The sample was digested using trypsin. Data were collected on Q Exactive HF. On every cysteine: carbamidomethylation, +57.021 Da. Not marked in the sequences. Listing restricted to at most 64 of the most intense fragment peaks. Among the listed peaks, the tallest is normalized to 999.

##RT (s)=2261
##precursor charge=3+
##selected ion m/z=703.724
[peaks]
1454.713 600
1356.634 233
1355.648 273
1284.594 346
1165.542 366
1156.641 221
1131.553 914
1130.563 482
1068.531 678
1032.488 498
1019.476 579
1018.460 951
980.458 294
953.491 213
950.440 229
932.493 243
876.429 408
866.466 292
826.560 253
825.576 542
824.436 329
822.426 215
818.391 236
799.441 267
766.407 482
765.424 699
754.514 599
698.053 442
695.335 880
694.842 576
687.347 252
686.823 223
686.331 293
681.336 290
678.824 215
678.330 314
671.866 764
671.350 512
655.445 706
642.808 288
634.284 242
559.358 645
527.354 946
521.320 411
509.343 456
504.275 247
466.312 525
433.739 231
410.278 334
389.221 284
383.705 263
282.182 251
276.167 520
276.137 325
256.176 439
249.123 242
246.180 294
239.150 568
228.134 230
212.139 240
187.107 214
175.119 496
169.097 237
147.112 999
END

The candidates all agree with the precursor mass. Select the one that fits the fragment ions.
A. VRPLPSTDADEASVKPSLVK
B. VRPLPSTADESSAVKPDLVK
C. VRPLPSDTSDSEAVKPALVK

Answer: C
Ion types: b and y; matched: 9 for A, 7 for B and 22 for C.

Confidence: secure, 99%
Peaks accounted for: 147.112 y1, 169.097 int(PA), 239.150 b2-NH3, 246.180 y2, 256.176 b2, 282.182 b5++, 410.278 int(KPAL), 433.739 b8++, 466.312 b4, 521.320 y10++, 527.354 y5, 634.284 b12-NH3++, 642.808 b12++, 655.445 y6, 678.330 b13++, 698.053 p-NH3+++, 754.514 y7, 765.424 b7, 822.426 y16++, 866.466 b8, 932.493 b18++, 953.491 b9, 1068.531 b10, 1156.641 y11, 1284.594 b12, 1355.648 b13, 1454.713 b14